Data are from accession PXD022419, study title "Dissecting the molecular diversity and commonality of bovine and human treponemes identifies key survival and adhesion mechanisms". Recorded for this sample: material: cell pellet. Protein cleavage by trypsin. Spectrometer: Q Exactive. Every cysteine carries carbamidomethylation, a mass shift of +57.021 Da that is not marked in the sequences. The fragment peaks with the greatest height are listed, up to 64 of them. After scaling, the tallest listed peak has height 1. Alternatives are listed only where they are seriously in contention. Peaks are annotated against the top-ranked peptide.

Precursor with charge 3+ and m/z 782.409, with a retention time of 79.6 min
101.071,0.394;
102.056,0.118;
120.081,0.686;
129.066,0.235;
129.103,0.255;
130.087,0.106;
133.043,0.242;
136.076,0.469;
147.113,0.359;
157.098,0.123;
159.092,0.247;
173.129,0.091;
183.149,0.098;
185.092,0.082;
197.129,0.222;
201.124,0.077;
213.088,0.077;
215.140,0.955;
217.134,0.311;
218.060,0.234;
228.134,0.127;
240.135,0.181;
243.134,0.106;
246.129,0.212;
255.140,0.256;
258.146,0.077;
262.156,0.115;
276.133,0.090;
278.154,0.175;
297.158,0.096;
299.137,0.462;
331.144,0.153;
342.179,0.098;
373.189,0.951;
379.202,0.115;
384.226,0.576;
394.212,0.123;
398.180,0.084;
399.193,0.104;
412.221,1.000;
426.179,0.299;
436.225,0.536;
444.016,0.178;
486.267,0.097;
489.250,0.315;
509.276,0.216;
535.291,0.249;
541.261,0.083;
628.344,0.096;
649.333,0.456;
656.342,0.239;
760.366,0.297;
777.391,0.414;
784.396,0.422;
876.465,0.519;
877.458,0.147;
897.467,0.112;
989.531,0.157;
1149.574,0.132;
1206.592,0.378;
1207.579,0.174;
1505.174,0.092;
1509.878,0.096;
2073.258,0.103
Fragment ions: 147.113 [y1]; 278.154 [y2]; 379.202 [y3]; 436.225 [y4]; 535.291 [y5]; 649.333 [y6]; 777.391 [y7]; 876.465 [y8]; 1149.574 [y10]; 1206.592 [y11]; 243.134 [b2]; 541.261 [b6]; 129.103 [y1-H2O]; 130.087 [y1-NH3]; 760.366 [y7-NH3]; 486.267 [y9-H2O^2]; 102.056 [a1]; 215.140 [a2]; 228.134 [int(GGL)]; 240.135 [int(VGT-H2O)]; 258.146 [int(VGT)]; 299.137 [int(PSGG)]; 331.144 [int(IGC)]; 342.179 [int(VQN)]; 373.189 [int(PFQ)]; 412.221 [int(PSGGL)]; 101.071 [immonium Q]; 120.081 [immonium F]; 133.043 [immonium C(cam)]
Top hit: EIPSGGLPFQIGCIVQNVGTMK
Reliability: 0.99
Molecular formula: C103H169N27O31S2
Share of listed intensity explained: 60%
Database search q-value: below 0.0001
Protein: Ion-translocating oxidoreductase complex subunit C (rnfC, A0AA87NSQ2)
Position in protein: 257-278
Observed mass: 2344.205 Da
Order not fixed by the main ion series: E1-I2, P3-G6, L7-I11, C13-I14